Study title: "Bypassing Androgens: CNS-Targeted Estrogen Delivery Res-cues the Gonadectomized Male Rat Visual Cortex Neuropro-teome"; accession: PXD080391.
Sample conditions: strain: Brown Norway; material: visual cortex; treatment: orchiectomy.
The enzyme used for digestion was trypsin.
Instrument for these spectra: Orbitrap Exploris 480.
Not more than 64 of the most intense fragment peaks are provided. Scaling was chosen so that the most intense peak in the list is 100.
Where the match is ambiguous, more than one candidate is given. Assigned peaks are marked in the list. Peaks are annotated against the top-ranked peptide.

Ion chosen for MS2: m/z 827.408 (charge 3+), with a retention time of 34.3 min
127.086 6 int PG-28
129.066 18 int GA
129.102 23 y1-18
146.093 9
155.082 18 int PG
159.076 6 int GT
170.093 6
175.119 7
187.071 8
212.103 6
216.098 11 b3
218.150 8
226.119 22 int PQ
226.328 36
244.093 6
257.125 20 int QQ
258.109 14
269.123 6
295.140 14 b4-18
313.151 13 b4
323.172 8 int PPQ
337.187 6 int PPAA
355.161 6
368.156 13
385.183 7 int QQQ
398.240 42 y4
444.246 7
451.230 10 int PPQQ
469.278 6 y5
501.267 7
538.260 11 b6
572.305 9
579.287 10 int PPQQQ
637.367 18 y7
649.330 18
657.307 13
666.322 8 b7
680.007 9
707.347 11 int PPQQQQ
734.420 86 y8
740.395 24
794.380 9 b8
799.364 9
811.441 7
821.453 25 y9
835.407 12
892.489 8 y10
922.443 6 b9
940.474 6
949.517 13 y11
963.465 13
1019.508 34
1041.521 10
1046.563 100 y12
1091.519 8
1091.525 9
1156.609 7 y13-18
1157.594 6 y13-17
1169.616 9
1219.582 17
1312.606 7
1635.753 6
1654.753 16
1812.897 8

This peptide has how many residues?
25 residues.

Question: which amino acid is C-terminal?
K (lysine).

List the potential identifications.
1) GGTPPQQQQQQQQPGASPPAAPGPK, 90%

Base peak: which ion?
At m/z 1046.563 the ion is y12, which denotes the last 12 residues (PGASPPAAPGPK), charge 1+.

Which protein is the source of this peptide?
glutaminase (Gls, A0A0G2K1T0), residues 86 to 110.

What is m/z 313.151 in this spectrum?
m/z 313.151 is assigned as b4, that is, the first 4 residues (GGTP), charge 1+.